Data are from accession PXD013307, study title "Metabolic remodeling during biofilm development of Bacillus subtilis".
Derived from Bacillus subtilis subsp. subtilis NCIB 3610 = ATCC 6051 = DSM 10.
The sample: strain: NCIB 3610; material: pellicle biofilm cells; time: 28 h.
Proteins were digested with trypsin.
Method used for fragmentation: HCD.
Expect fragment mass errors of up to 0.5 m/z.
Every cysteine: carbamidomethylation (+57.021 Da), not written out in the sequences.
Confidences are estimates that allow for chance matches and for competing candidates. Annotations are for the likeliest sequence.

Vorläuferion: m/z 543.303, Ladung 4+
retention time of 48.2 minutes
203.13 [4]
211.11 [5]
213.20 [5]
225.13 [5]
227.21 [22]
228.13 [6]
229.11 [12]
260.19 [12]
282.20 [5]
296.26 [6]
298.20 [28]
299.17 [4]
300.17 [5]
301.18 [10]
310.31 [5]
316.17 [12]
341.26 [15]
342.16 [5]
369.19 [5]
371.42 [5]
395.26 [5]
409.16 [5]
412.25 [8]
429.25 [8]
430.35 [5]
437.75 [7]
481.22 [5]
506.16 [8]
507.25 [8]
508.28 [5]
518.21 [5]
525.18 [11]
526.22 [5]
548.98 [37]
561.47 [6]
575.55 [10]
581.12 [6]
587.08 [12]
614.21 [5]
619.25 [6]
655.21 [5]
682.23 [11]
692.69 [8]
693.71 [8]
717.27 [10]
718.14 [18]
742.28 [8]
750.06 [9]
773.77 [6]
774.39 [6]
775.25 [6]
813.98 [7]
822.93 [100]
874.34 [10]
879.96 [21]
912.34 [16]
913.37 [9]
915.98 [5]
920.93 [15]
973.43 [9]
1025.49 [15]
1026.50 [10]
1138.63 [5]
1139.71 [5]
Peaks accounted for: 260.19 (y2 +IK), 518.21 (y4 +EE), 655.21 (y5 +H), 742.28 (y6 +S), 912.34 (y8 +GL), 1025.49 (y9 +L), 1138.63 (y10 +I), 682.23 (y12^2 +SH), 717.27 (y13^2 +A), 822.93 (y15^2 +PL), 548.98 (y15^3), 879.96 (y16^2 +N), 227.21 (b2 +II), 395.26 (b4-H2O), 913.37 (y8 iso1), 1026.50 (y9 iso1)
Hits:
1) IIDANPLASHILGLSHEEIK (99%)
Mods: none | Elemental formula: C97H160N26O30 | Theoretical neutral mass: 2169.1794 Da | Bonds covered: 12 of 19 | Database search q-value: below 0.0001 | Protein match: Sporulation kinase E (kinE, O31661) | Protein positions: 415-434 | Organism: Bacillus subtilis | Order not shown by the fragments: D3-A4, P6-L7, S9-H10, G13-L14, I19-K20